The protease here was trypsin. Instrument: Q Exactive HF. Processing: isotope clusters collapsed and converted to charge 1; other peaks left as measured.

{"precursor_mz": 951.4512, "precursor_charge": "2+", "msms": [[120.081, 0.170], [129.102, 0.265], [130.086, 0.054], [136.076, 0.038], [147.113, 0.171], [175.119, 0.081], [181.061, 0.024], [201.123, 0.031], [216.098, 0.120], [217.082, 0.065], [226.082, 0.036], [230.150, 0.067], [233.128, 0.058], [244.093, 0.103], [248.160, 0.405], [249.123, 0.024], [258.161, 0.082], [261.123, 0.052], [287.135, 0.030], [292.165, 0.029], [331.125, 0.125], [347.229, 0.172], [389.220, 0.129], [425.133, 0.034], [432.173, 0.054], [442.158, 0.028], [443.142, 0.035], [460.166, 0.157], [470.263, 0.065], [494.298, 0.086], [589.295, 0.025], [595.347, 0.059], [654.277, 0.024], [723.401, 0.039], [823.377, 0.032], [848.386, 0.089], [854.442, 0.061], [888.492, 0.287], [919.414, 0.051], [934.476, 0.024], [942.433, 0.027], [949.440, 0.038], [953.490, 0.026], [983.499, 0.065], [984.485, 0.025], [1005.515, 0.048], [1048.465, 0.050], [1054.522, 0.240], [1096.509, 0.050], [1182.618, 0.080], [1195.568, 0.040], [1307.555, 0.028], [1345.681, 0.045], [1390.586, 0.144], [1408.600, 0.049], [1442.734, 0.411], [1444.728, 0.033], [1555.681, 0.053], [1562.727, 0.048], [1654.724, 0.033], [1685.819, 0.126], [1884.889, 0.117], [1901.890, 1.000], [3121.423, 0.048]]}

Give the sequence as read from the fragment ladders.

In neutral form, the 2+ precursor at m/z 951.4512 has a mass of 1900.888 Da.

Reading from the C-terminal end, the y series starts at water plus a proton (19.018):
y1 147.113: +128.095 = K
y2 248.160: +101.047 = T
y3 347.229: +99.069 = V
y4 494.298: +147.069 = F
y5 595.347: +101.049 = T
y6 723.401: +128.054 = Q
y7 854.442: +131.041 = M
y9 1054.522: +200.080 = a gap (could be A + E, in either order)
y10 1182.618: +128.096 = K
y11 1345.681: +163.063 = Y
y12 1442.734: +97.053 = P
y14 1685.819: +243.085 = a gap (could be D + Q, or E + N, or G + W, in either order)
Step from the last y ion to MH+: 216.08 = a gap (could be D + T, or E + S, in either order)

Starting from a proton (1.007), the b series reads from the N-terminus:
b2 217.082: +216.075 = a gap (could be D + T, or E + S, in either order)
b3 331.125: +114.043 = N
b4 460.166: +129.041 = E
b(n) 848.386: +388.220 = an unassigned stretch
b(n) 919.414: +71.028 = A
b(n) 1048.465: +129.051 = E
b(n) 1307.555: +259.090 = a gap (could be C(+57.02) + V, or M + Q, in either order)
b(n) 1408.600: +101.045 = T
b(n) 1555.681: +147.081 = F
From the final b ion to the whole peptide (MH+ minus water): 328.20 = an unassigned stretch

These steps get as far as [216.075]NEPYKAEMQTFVTK, leaving the gaps open.

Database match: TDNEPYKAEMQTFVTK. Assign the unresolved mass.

Gap 216.075 -> TD (216.075)
Total: 1900.888 Da calculated, 1900.888 Da from the precursor.

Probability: 99%
Labelled peaks: 120.081 = imm F, 129.102 = y1-H2O, 130.086 = y1-NH3, 136.076 = imm Y, 147.113 = y1, 201.123 = int VT, 216.098 = int NE-CO, 217.082 = b2, 226.082 = int NE-H2O, 230.150 = y2-H2O, 233.128 = int PY-CO, 244.093 = int NE, 248.160 = y2, 249.123 = int TF, 261.123 = int PY, 292.165 = int YK, 331.125 = b3, 347.229 = y3, 389.220 = int PYK, 432.173 = a4, 442.158 = b4-H2O, 443.142 = b4-NH3, 460.166 = b4, 494.298 = y4, 589.295 = int PYKAE, 595.347 = y5, 654.277 = b11²⁺, 723.401 = y6, 848.386 = b7, 854.442 = y7, 919.414 = b8, 1048.465 = b9, 1054.522 = y9, 1182.618 = y10, 1307.555 = b11, 1345.681 = y11, 1390.586 = b12-H2O, 1408.600 = b12, 1442.734 = y12, 1555.681 = b13, 1654.724 = b14, 1685.819 = y14, 1901.890 = precursor